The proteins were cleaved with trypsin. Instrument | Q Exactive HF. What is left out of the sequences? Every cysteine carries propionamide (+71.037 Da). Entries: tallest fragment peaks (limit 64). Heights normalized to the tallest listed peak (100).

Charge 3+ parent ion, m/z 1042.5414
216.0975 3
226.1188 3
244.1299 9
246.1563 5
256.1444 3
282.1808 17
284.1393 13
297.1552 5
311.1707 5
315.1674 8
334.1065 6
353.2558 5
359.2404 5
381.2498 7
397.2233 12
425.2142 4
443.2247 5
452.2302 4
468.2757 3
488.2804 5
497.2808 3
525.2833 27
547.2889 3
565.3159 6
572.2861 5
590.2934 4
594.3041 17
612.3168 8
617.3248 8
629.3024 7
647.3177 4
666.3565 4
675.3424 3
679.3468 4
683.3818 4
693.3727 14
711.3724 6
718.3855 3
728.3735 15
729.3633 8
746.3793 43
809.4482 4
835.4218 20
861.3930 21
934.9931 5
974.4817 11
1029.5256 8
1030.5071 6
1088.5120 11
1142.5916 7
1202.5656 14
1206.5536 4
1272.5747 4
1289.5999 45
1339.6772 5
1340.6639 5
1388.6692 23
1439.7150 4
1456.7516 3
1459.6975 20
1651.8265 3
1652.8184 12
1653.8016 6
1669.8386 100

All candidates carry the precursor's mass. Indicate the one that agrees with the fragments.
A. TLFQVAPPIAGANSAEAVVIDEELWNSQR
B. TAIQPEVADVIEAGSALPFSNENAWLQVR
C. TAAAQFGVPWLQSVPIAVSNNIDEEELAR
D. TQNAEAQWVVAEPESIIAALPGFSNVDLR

C = TAAAQFGVPWLQSVPIAVSNNIDEEELAR.

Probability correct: 90%
Peak labels: 216.0975 int(QS); 226.1188 b3-H2O; 244.1299 b3; 246.1563 y2; 256.1444 int(PW-CO); 282.1808 int(PIA); 284.1393 int(PW); 297.1552 b4-H2O; 315.1674 b4; 359.2404 y3; 381.2498 int(VPIA); 397.2233 int(PWL); 425.2142 b5-H2O; 443.2247 b5; 488.2804 y4; 525.2833 int(PWLQ); 572.2861 b6-H2O; 590.2934 b6; 612.3168 int(PWLQS); 617.3248 y5; 629.3024 b7-H2O; 647.3177 b7; 718.3855 a8; 728.3735 b8-H2O; 729.3633 b8-NH3; 746.3793 b8; 835.4218 y15^2; 861.3930 y7; 974.4817 y8; 1029.5256 b10; 1088.5120 y9; 1142.5916 b11; 1202.5656 y10; 1272.5747 y11-NH3; 1289.5999 y11; 1339.6772 b13-H2O; 1340.6639 b13-NH3; 1388.6692 y12; 1439.7150 b14-NH3; 1456.7516 b14; 1459.6975 y13; 1651.8265 y15-H2O; 1652.8184 y15-NH3; 1669.8386 y15